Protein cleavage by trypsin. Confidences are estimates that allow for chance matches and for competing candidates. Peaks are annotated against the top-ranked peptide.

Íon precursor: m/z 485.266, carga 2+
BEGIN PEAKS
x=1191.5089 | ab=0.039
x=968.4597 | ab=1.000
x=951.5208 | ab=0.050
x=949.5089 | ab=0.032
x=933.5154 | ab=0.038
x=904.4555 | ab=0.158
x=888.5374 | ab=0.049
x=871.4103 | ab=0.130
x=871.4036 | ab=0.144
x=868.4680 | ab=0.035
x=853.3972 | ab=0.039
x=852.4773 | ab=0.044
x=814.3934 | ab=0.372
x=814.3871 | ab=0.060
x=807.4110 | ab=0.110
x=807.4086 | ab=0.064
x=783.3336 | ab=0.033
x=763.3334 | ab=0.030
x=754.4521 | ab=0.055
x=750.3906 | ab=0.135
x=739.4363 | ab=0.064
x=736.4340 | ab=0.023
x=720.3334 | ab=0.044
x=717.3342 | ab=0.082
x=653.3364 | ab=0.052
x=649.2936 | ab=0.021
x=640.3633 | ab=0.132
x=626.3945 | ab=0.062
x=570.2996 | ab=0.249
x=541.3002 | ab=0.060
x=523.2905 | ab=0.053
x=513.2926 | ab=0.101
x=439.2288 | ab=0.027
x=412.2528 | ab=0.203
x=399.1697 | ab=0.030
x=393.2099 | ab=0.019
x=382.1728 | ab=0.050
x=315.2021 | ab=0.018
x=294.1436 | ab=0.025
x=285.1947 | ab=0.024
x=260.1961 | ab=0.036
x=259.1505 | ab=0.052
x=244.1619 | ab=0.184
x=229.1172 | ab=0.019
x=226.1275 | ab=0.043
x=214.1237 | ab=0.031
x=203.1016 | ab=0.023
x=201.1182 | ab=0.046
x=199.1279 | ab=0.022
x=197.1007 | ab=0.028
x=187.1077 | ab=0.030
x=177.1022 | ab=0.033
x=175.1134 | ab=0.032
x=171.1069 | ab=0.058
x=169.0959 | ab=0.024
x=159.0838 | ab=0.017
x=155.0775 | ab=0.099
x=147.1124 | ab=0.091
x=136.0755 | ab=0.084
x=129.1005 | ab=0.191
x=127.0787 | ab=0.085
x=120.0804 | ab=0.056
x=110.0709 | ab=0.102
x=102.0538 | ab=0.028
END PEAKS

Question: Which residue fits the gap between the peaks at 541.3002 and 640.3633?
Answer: With a residue mass of 99.0684, valine (V) matches the gap of 99.0631.

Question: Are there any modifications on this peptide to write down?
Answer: No, none.

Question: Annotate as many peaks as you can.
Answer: a1 (102.05) | y1-H2O (129.10) | y1 (147.11) | a2 (203.10) | y2 (244.16) | y3 (315.20) | y4 (412.25) | y5-H2O (523.29) | y5 (541.30) | y6 (640.36) | y7 (739.44)

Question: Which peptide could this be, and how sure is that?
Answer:
1) ETVVEPAPK, 99%